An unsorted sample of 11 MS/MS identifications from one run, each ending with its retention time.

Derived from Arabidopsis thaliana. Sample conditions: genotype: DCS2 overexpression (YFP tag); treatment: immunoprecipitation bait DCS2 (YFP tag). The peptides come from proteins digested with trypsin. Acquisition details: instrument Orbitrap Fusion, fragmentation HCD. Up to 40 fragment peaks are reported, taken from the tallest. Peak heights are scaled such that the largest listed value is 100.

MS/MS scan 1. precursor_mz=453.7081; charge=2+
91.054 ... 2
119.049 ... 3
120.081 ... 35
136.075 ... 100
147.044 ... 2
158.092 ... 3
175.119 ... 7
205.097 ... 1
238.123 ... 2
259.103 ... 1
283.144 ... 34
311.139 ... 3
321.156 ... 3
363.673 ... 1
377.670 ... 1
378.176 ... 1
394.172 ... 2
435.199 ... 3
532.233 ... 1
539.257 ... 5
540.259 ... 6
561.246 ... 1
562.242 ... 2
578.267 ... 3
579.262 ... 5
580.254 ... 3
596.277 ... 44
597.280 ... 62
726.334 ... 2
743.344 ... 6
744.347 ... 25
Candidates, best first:
- YFGSGGYR | high, 99%
Annotated peaks: imm F 120.081, imm Y 136.075, y1-NH3 158.092, y1 175.119, internal FG 205.097, internal GSGG 259.103, a2 283.144, b2 311.139, y2-NH3 321.156, y3-NH3 378.176, y4-NH3 435.199, y5 539.257, y6-H2O 578.267, y6 596.277, y7 743.344
Elution time: 30.6 minutes

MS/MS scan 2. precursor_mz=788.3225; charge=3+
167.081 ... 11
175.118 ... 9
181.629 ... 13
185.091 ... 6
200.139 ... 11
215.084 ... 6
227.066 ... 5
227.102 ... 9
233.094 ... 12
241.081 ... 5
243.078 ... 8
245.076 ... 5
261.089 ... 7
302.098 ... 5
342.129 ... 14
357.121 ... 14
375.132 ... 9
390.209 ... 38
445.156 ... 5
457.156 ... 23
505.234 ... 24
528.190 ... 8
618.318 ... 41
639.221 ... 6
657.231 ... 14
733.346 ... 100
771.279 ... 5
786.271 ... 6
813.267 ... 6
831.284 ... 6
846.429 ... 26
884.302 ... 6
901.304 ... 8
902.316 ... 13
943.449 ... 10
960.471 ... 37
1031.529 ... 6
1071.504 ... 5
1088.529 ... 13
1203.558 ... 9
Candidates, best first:
- EMNPEDDAEEDGANIDLDSQR | high, 99%
Annotated peaks: y1 175.118, internal ED-H2O 227.066, internal PE 227.102, a2 233.094, b2-H2O 243.078, internal ED 245.076, b2 261.089, internal DDA 302.098, internal PED 342.129, b3-H2O 357.121, b3 375.132, y3 390.209, internal DAEE 445.156, internal PEDD 457.156, y4 505.234, internal PEDDA 528.190, y5 618.318, internal PEDDAE 657.231, y6 733.346, b7-H2O 813.267, b7 831.284, y7 846.429, b8-H2O 884.302, b8 902.316, y8-NH3 943.449, y8 960.471, y10-NH3 1071.504, y10 1088.529, y11 1203.558
Elution time: 66.6 minutes

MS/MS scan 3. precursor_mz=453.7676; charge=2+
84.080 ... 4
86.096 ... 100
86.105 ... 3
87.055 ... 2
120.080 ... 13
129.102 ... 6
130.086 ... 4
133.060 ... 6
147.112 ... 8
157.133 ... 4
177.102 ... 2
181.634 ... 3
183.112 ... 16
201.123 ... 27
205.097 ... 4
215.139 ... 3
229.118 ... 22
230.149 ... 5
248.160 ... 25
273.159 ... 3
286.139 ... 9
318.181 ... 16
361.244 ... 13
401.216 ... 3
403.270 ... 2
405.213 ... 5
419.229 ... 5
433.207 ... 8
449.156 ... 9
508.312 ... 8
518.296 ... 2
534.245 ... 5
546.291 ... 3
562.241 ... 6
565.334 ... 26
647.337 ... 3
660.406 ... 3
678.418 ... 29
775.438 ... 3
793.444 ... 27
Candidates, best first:
- LDLGFLTK | high, 99%
Annotated peaks: imm K-NH3 84.080, imm L/I 86.096, imm F 120.080, y1-H2O 129.102, y1-NH3 130.086, y1 147.112, internal GF-CO 177.102, a2 201.123, internal GF 205.097, internal LT 215.139, b2 229.118, y2-H2O 230.149, y2 248.160, internal DLG 286.139, internal LGF 318.181, y3 361.244, internal GFLT 419.229, internal DLGF 433.207, y4 508.312, a5 518.296, b5 546.291, y5 565.334, y6-H2O 660.406, y6 678.418, y7-H2O 775.438, y7 793.444
Elution time: 90.6 minutes

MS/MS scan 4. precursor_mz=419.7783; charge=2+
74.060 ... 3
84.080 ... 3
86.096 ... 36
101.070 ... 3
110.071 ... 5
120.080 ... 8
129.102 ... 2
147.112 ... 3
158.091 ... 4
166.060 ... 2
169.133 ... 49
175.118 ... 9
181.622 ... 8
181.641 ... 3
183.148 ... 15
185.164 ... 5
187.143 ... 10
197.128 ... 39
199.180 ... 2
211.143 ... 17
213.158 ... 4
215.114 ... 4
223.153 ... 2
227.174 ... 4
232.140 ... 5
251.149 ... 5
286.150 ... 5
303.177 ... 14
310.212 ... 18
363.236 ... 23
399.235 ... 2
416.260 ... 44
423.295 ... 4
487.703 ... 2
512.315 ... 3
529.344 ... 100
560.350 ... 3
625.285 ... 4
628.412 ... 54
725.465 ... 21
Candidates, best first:
- LPVILAGR | high, 99%
Annotated peaks: imm L/I 86.096, y1-NH3 158.091, internal PV-CO 169.133, y1 175.118, a2 183.148, internal VI-CO 185.164, internal PV 197.128, internal IL-CO 199.180, b2 211.143, internal VI 213.158, y2-NH3 215.114, internal IL 227.174, y2 232.140, y3-NH3 286.150, y3 303.177, b3 310.212, y7 2+ 363.236, y4-NH3 399.235, y4 416.260, b4 423.295, y5-NH3 512.315, y5 529.344, y6 628.412, y7 725.465
Elution time: 70.9 minutes

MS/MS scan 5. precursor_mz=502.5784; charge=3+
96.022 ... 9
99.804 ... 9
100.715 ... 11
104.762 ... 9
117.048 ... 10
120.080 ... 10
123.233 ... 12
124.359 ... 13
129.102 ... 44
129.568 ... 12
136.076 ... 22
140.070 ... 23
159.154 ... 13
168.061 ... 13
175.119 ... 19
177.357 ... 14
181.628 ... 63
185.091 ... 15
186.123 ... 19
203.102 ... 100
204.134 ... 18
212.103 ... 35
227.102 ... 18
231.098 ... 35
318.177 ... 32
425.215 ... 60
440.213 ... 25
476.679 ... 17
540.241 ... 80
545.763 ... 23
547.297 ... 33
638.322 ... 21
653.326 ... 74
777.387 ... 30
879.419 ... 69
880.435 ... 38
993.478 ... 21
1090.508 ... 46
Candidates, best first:
- TEGKPNPEIDSYR | high, 99%
Annotated peaks: imm Y 136.076, y1 175.119, internal GK 186.123, a2 203.102, internal PN 212.103, internal PE 227.102, b2 231.098, y3 425.215, y7 2+ 440.213, y4 540.241, y9 2+ 545.763, y11 2+ 638.322, y5 653.326, y7 879.419, y8 993.478, y9 1090.508
Elution time: 29.5 minutes

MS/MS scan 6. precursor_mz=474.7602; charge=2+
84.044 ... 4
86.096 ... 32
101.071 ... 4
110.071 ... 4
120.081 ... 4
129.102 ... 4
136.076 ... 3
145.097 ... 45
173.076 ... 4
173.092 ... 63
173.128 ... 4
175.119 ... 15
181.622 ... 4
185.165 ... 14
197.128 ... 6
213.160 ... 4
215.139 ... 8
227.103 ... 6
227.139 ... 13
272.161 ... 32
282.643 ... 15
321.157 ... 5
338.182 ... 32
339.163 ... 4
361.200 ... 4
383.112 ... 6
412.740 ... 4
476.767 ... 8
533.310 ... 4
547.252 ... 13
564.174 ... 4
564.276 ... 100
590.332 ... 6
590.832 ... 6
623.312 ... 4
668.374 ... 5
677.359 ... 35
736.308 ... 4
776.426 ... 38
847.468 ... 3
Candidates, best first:
- TAVIPEYR | high, 99%
Annotated peaks: imm E-H2O 84.044, imm L/I 86.096, imm Y 136.076, a2 145.097, b2 173.092, y1 175.119, internal VI-CO 185.165, internal VI 213.160, internal PE 227.103, b3 272.161, y4 2+ 282.643, y2-NH3 321.157, y2 338.182, y4-NH3 547.252, y4 564.276, y5 677.359, y6 776.426, y7 847.468
Elution time: 43.1 minutes

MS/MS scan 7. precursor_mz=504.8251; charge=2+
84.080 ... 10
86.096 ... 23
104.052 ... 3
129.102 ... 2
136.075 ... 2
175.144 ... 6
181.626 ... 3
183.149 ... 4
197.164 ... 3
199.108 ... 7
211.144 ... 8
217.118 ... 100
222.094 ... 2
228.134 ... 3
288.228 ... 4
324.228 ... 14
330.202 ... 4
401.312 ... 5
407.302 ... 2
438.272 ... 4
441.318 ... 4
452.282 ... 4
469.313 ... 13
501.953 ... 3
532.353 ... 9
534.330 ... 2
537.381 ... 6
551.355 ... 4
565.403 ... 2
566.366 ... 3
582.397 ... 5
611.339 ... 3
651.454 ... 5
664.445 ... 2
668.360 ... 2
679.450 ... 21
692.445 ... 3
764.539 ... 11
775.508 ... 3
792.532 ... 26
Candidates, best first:
- KLNLPILPT | high, 98%
Annotated peaks: imm K-NH3 84.080, imm L/I 86.096, internal LP-CO 183.149, y2-H2O 199.108, internal LP 211.144, y2 217.118, internal LN 228.134, internal LPI 324.228, y3 330.202, internal LNLP 438.272, a4 441.318, b4-NH3 452.282, b4 469.313, b5 566.366, a6 651.454, b6 679.450, a7 764.539, b7-NH3 775.508, b7 792.532
Elution time: 90.7 minutes

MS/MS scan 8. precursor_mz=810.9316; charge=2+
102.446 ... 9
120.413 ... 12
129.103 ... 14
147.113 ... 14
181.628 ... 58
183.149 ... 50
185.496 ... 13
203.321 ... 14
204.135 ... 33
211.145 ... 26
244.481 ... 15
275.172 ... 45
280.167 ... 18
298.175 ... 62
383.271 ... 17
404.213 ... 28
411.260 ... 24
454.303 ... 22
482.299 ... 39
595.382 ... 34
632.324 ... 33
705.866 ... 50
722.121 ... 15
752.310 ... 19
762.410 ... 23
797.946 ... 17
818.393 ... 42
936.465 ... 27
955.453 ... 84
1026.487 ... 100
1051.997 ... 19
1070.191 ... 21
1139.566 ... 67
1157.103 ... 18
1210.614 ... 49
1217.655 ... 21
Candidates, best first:
- PLSLALAHADIDEAGK | high, 99%
Annotated peaks: y1-H2O 129.103, y1 147.113, a2 183.149, y2 204.135, b2 211.145, y3 275.172, b3-H2O 280.167, b3 298.175, y4 404.213, b4 411.260, a5 454.303, b5 482.299, b6 595.382, y6 632.324, y14 2+ 705.866, y15 2+ 762.410, y8 818.393, y9 955.453, y10 1026.487, y11 1139.566, y12 1210.614, b12 1217.655
Elution time: 88.1 minutes

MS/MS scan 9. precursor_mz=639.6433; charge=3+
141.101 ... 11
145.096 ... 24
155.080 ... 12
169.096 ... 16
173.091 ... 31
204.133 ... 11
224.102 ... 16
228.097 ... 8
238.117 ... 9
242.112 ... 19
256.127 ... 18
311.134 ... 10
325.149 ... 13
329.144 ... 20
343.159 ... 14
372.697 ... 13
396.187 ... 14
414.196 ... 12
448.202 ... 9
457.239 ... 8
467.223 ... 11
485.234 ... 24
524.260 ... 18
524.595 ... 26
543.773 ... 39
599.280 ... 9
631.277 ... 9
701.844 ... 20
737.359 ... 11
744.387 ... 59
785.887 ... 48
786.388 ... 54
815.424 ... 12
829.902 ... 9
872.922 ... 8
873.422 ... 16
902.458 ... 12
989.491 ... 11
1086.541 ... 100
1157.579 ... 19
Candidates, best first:
- ATSSPASSAAPSSAPAKDEGK | high, 99%
Annotated peaks: internal PA-CO 141.101, a2 145.096, b2-H2O 155.080, internal PA 169.096, b2 173.091, y2 204.133, internal SPA-H2O 238.117, b3-H2O 242.112, internal SPA 256.127, b4-H2O 329.144, internal SSPA 343.159, y7 2+ 372.697, internal PASSA 414.196, y4 448.202, internal PASSAA 485.234, y11 2+ 543.773, y15 2+ 701.844, y16 2+ 737.359, y7 744.387, y17 2+ 785.887, y17 2+ isotope 786.388, y8 815.424, y19 2+ 872.922, y19 2+ isotope 873.422, y9 902.458, y10 989.491, y11 1086.541, y12 1157.579
Elution time: 19.4 minutes

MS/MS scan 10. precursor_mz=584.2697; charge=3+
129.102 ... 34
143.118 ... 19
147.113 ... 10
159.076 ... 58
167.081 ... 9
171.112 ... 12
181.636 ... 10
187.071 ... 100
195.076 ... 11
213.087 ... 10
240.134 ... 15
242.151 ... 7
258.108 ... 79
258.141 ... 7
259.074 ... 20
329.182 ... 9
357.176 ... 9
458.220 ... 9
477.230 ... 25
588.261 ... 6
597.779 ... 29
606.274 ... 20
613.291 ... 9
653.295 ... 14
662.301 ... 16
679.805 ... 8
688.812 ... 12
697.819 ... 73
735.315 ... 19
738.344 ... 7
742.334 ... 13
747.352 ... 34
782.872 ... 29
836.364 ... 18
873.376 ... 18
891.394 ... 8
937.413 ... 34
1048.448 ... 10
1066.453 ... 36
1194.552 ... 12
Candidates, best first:
- DAAVAEKETTEEGSGEK | high, 99%
Annotated peaks: y1-H2O 129.102, internal AV-CO 143.118, y1 147.113, a2 159.076, internal AV 171.112, b2 187.071, internal AAV 242.151, b3 258.108, a4 329.182, b4 357.176, b9 2+ 458.220, y5 477.230, y6-H2O 588.261, y11 2+ 597.779, y6 606.274, y12-H2O 2+ 653.295, y12 2+ 662.301, y13-H2O 2+ 688.812, y13 2+ 697.819, y7 735.315, y14-H2O 2+ 738.344, y14 2+ 747.352, y15 2+ 782.872, y8 836.364, y9 937.413, y10-H2O 1048.448, y10 1066.453, y11 1194.552
Elution time: 19.6 minutes

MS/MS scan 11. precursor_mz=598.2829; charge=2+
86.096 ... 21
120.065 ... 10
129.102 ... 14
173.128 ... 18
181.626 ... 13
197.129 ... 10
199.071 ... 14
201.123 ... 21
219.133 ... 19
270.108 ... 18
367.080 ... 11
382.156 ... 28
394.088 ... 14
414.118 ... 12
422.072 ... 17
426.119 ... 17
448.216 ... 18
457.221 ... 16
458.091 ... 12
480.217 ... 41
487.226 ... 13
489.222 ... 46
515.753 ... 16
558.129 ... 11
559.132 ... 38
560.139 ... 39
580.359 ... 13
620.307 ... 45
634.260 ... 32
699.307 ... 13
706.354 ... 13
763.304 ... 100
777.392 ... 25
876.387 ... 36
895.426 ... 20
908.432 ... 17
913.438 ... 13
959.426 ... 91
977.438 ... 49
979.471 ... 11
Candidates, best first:
- RNDTM(+15.99)ELTVT | high, 99%
Annotated peaks: imm L/I 86.096, y1 120.065, y2-H2O 201.123, y2 219.133, b6 2+ 382.156, b8-H2O 2+ 480.217, b4 487.226, b8 2+ 489.222, b5 634.260, b6-CH4SO 699.307, b6 763.304, b7 876.387, b8-CH4SO 913.438, b8-H2O 959.426, b8 977.438
Elution time: 31.6 minutes